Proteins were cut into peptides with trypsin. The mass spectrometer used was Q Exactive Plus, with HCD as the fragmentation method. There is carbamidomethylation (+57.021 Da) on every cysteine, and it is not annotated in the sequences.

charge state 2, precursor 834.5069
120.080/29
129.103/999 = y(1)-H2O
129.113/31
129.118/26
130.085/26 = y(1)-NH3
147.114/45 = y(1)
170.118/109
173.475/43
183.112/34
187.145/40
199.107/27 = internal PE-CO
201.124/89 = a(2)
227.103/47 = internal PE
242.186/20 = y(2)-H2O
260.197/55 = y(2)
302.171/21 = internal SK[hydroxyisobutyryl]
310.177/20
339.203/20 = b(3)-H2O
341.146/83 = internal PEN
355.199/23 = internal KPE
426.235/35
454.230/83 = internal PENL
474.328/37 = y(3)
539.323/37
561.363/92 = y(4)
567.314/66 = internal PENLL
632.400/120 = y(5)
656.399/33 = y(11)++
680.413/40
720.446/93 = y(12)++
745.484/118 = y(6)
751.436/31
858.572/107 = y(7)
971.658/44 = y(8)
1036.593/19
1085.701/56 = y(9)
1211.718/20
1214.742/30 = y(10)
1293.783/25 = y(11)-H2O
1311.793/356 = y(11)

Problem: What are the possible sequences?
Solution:
- DLKPENLLLASK[hydroxyisobutyryl]LK, probable

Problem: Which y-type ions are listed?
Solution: y1, y2, y3, y4, y5, y6, y7, y8, y9, y10, y11 and y12.

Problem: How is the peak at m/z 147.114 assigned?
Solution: m/z 147.114 is due to y(1), that is, the last residue (K), charge 1+.

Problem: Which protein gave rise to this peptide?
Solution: Calcium/calmodulin-dependent protein kinase type II subunit alpha (Camk2a, P11798), residues 135 to 148.

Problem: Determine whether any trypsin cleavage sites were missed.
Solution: Missed cleavages: none.